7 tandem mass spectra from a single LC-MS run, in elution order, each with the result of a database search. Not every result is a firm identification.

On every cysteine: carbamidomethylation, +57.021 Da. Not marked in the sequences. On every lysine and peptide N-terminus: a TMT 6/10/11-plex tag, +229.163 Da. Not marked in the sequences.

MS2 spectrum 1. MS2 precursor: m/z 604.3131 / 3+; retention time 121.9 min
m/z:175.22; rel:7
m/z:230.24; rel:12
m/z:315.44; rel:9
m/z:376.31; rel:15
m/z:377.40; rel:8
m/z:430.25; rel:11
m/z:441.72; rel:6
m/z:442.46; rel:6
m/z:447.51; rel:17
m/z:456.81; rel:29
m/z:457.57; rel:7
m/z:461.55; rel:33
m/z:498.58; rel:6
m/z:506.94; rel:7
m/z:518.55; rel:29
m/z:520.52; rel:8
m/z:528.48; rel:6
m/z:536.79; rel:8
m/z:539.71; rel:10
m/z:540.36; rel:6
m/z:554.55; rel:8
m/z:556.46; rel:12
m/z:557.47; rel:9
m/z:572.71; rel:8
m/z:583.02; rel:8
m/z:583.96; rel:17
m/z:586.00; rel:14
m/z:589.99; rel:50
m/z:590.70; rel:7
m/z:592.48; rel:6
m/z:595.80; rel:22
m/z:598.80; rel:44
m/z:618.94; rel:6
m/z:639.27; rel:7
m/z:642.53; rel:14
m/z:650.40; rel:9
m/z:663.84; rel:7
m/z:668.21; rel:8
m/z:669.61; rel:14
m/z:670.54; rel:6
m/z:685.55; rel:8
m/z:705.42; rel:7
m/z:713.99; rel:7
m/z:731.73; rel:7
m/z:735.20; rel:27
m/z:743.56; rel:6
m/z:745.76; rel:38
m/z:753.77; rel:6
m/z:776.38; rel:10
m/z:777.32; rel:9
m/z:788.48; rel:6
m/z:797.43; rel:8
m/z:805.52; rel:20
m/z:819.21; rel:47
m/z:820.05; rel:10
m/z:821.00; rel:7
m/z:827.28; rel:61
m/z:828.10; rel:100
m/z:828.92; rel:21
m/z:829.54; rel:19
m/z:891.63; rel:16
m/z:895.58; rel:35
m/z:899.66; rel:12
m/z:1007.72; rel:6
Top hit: unknown
Observed mass: 1809.917 Da

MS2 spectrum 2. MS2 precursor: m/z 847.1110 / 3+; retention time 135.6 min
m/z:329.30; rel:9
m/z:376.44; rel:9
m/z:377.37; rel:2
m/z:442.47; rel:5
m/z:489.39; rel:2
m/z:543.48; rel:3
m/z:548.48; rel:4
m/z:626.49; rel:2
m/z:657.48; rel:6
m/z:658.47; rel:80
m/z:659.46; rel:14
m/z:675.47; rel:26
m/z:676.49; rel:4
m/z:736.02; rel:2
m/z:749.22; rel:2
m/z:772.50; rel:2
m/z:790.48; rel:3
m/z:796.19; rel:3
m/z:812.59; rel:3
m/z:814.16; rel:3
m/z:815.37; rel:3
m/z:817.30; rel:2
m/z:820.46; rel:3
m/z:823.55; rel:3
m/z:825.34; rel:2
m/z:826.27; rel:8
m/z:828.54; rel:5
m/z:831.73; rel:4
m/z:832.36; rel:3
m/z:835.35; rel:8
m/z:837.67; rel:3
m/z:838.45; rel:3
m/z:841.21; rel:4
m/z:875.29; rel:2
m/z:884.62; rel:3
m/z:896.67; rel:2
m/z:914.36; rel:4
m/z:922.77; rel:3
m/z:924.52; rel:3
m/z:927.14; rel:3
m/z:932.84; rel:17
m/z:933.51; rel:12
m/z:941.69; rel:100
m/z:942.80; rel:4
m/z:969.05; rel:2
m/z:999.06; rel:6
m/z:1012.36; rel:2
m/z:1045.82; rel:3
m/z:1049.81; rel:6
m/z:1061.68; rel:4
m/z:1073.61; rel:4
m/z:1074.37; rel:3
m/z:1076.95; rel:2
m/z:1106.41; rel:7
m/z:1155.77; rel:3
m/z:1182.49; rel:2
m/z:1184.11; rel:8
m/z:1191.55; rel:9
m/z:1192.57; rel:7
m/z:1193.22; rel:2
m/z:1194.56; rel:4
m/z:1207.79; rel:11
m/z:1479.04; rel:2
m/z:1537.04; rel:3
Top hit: VITDPEQLQTCNVDWLK, carrying a sodium ion in place of a proton (+21.982 Da) at an undetermined site (probable, 90%)
Organism: Mus musculus
Observed mass: 2538.311 Da
Ions assigned: 329.30 [b1], 376.44 [y1], 377.37 [y1+i], 442.47 [b2], 489.39 [y2], 543.48 [b3], 657.48 [y3-H2O], 658.47 [b4], 659.46 [b4+i], 675.47 [y3], 676.49 [y3+i], 812.59 [y4], 828.54 [y11(2+)], 884.62 [b6], 932.84 [b14(2+) or y13-H2O(2+)], 941.69 [y13(2+)], 999.06 [y14(2+)], 1049.81 [y15(2+)], 1073.61 [b16-H2O(2+)]

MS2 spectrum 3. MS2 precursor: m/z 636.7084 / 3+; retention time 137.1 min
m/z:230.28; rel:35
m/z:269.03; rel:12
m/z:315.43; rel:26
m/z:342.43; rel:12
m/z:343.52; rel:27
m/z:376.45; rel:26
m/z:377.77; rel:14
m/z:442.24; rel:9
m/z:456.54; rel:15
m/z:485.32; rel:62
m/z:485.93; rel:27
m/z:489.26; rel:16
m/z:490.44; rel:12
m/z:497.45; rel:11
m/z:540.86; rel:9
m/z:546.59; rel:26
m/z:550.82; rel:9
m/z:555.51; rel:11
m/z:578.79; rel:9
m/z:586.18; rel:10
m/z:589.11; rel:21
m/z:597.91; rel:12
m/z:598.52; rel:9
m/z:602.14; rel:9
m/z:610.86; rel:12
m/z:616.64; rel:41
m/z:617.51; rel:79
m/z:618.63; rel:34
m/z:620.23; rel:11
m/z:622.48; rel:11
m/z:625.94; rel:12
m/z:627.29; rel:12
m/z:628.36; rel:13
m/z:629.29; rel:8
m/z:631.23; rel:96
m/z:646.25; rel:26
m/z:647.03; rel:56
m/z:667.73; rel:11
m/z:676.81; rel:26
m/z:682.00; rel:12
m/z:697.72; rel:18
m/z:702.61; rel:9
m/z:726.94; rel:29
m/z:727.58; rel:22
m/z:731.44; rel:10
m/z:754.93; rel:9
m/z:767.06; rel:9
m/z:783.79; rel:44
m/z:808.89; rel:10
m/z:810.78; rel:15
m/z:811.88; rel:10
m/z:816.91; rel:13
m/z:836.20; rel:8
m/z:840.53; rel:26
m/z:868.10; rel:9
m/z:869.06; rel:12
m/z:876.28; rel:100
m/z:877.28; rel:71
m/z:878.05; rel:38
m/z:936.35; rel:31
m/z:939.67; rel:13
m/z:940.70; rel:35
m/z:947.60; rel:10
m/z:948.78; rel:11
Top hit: ILGLAIESQDAGIK, carrying a sodium ion in place of a proton (+21.982 Da) at an undetermined site (probable, 90%)
Organism: Mus musculus
Observed mass: 1907.103 Da
Ions assigned: 315.43 [a1], 343.52 [b1], 376.45 [y1], 456.54 [b2], 485.32 [y7(2+)], 546.59 [y3], 617.51 [y4], 618.63 [y4+i], 682.00 [b11(2+)], 697.72 [b5], 767.06 [b13(2+)], 783.79 [y13(2+)], 810.78 [b6], 939.67 [b7]

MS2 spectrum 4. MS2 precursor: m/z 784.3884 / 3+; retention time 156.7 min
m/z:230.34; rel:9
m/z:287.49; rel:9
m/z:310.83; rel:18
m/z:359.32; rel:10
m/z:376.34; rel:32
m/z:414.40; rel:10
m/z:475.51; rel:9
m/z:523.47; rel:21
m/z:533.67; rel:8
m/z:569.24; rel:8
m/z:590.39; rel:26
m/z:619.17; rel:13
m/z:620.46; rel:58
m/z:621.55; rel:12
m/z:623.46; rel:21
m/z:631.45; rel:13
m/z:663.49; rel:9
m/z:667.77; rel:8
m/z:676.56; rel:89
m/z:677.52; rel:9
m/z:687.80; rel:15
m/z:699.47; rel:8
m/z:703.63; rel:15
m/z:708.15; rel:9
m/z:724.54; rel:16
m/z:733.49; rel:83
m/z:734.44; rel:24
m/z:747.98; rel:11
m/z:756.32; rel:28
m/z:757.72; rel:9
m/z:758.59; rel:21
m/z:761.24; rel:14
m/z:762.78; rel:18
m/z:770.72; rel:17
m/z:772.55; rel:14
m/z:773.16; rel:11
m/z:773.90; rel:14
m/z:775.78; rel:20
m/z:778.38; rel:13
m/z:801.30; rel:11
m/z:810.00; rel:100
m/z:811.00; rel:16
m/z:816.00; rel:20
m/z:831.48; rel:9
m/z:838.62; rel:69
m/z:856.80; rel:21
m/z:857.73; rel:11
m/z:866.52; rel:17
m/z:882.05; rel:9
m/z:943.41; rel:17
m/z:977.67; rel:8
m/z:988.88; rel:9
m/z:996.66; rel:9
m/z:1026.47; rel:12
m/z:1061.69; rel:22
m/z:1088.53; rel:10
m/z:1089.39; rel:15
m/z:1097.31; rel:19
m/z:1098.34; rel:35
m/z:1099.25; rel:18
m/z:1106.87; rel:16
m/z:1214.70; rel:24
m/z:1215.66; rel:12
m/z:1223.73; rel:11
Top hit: ALFDFNGNDEEDLPFK plus a sodium ion in place of a proton (+21.982 Da), site not determined (probable, 90%)
Organism: Mus musculus
Observed mass: 2350.143 Da
Ions assigned: 310.83 [y3(2+)], 359.32 [y1-NH3], 376.34 [y1], 414.40 [b2], 523.47 [y2], 620.46 [y3], 621.55 [y3+i], 623.46 [b9(2+)], 676.56 [b4], 677.52 [b4+i], 687.80 [b10(2+)], 708.15 [y10(2+)], 733.49 [y4], 734.44 [y4+i], 810.00 [b12(2+)], 838.62 [y12(2+)], 866.52 [b13(2+)], 977.67 [y6], 988.88 [b15(2+)], 1026.47 [y15(2+)]

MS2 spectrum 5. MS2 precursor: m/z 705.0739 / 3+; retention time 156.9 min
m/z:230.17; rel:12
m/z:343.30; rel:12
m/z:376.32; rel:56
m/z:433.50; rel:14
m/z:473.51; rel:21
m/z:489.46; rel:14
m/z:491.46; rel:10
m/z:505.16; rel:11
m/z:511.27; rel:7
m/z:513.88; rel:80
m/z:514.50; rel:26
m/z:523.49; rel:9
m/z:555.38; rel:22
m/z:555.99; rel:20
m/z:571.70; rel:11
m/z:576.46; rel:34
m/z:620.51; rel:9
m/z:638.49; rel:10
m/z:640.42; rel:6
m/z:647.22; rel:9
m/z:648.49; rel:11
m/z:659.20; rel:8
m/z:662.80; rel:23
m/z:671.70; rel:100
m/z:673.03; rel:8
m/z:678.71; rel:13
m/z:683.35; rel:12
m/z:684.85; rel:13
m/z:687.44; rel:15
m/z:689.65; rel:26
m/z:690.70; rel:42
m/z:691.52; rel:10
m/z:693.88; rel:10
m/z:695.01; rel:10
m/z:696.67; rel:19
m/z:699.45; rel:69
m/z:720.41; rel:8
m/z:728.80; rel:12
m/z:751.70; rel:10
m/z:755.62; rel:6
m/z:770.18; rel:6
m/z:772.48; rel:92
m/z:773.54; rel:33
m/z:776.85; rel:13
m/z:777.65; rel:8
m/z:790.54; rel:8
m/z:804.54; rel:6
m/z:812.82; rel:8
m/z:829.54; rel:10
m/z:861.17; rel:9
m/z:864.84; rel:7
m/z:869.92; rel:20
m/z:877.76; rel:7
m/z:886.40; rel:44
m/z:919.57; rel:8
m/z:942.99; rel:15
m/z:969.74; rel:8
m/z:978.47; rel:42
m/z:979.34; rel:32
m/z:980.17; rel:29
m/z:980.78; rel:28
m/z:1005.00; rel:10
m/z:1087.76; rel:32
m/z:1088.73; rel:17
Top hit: INVTDSLDLTTLSIK with a sodium ion in place of a proton (+21.982 Da); the site is not settled (probable, 90%)
Observed mass: 2112.200 Da
Ions assigned: 343.30 [b1], 376.32 [y1], 489.46 [y2], 555.38 [b8(2+)], 571.70 [y8(2+)], 576.46 [y3], 640.42 [b4-NH3], 671.70 [y10(2+)], 689.65 [y4], 699.45 [parent-H2O(3+)], 728.80 [y11(2+)], 772.48 [b5], 773.54 [b5+i], 790.54 [y5], 886.40 [y14(2+)]

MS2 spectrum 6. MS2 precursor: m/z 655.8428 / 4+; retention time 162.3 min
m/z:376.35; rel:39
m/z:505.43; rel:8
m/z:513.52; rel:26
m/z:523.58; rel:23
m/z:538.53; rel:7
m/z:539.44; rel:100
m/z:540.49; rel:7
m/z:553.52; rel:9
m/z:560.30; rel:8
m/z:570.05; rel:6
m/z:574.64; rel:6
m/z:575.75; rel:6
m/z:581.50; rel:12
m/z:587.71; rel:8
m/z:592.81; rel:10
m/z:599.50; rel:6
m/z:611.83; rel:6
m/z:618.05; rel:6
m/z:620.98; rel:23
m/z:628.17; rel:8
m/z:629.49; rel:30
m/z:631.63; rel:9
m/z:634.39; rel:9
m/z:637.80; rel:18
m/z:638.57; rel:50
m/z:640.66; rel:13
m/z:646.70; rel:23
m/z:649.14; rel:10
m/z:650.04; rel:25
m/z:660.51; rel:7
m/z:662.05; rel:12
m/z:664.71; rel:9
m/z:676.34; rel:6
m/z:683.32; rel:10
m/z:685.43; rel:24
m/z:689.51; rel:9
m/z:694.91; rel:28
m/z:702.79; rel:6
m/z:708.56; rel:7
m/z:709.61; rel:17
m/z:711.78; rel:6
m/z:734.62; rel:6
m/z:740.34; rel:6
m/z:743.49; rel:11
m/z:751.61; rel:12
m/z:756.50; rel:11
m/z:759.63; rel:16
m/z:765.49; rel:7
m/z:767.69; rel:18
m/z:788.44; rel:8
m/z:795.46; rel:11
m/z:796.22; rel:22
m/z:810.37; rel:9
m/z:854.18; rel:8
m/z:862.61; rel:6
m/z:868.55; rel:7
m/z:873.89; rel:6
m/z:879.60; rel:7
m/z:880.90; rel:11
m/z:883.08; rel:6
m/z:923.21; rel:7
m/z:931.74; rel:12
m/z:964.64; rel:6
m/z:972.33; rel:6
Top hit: GLLFVTNIDSSDPDQLVYK and a calcium ion in place of two protons (+37.947 Da), position not fixed by the fragments (probable, 90%)
Organism: Mus musculus
Observed mass: 2619.342 Da
Ions assigned: 376.35 [y1], 513.52 [b3], 539.44 [y2], 540.49 [y2+i], 638.57 [y3], 660.51 [b4], 734.62 [y4-NH3], 751.61 [y4], 756.50 [b12-H2O(2+)], 759.63 [b5], 765.49 [b12(2+)], 767.69 [y11(2+)], 879.60 [y5], 931.74 [y14(2+)]

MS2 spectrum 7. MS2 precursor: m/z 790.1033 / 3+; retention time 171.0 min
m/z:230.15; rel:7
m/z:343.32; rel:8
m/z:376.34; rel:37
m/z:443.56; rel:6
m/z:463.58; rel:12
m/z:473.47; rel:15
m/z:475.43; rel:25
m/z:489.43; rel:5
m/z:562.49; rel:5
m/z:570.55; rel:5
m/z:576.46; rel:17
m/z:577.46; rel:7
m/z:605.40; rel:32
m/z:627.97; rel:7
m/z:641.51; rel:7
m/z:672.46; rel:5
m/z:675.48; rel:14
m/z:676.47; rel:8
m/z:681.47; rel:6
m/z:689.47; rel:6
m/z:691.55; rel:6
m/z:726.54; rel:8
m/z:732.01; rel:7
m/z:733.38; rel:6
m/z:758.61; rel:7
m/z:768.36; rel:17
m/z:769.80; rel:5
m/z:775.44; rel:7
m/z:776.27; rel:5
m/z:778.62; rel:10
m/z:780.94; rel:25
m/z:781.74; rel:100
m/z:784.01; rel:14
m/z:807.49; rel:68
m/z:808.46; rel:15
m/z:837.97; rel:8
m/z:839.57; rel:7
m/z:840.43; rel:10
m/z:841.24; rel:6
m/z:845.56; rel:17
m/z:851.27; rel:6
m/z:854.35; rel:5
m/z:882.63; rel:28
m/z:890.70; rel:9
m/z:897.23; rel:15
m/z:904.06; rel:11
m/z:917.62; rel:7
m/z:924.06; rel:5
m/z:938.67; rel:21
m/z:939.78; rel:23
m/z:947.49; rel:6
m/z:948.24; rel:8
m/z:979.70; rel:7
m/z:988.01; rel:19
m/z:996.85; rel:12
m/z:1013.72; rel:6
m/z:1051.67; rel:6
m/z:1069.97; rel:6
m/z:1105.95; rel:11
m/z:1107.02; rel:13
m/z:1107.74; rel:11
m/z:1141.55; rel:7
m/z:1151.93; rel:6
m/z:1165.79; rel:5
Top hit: LFDSDPITVVLPEEVSK, carrying a sodium ion in place of a proton (+21.982 Da) at an undetermined site (probable, 90%)
Organism: Mus musculus
Observed mass: 2367.288 Da
Ions assigned: 343.32 [b1], 376.34 [y1], 463.58 [y2], 562.49 [y3], 576.46 [y8(2+)], 605.40 [b3], 691.55 [y4], 781.74 [y12(2+)], 807.49 [b5], 808.46 [b5+i], 882.63 [y14(2+)], 904.06 [b14(2+)], 939.78 [y6 or y15(2+)], 988.01 [b16-H2O(2+)], 1013.72 [y16(2+)]

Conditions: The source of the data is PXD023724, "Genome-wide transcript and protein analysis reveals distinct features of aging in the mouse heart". Biological source: Mus musculus. Cross-sectional aging study of hearts from genetically diverse Diversity Outbred mice at 6, 12 and 18 months of age, combining transcriptome and TMT proteome data to find age-related changes and genetic loci modulating them. Ten mice of mixed age and sex were labelled per TMT 10-plex batch, and each batch was fractionated. Sample conditions: strain: Diversity Outbred; material: heart; mixed in run: 10 mice of ages 6, 12 and 18 months, both sexes. Digestion was done with trypsin. The instrument was Orbitrap Fusion, and the fragmentation method was CID. Low-resolution MS/MS; allow 0.5 m/z on fragment masses.